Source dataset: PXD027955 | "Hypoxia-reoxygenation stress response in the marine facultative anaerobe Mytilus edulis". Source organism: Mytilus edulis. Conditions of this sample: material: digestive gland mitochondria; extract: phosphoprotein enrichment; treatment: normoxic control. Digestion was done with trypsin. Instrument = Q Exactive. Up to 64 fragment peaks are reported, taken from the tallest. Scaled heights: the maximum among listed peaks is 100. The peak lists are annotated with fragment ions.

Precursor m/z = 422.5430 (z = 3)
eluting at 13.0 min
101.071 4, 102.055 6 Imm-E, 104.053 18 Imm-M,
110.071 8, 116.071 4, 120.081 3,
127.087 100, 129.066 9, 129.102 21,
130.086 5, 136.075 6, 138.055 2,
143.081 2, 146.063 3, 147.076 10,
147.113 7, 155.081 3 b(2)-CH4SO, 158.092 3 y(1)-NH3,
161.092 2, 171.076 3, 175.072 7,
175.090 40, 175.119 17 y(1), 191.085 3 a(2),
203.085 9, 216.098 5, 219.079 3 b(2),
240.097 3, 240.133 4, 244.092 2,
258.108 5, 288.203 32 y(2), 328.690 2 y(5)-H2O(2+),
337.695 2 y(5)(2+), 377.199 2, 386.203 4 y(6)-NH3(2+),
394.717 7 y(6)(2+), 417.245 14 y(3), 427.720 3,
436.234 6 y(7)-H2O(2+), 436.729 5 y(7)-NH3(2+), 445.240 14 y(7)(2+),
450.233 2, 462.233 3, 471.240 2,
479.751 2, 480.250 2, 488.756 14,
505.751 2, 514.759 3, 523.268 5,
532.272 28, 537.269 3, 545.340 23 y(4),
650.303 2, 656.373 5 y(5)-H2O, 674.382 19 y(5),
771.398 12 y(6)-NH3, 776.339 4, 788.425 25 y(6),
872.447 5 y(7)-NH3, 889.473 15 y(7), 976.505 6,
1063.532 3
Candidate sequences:
* AM(ox)SATNEKEIR [0.98]
Mods: oxidation on M2
Chemical formula: C50H88N16O20S
Theoretical neutral mass: 1264.6082 Da
Precursor mass error: -0.8 ppm
Matched intensity: 41%
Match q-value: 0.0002
Species: Mytilus edulis
Observed mass: 1264.607 Da
Order taken from the database: A1-M2, S3-A4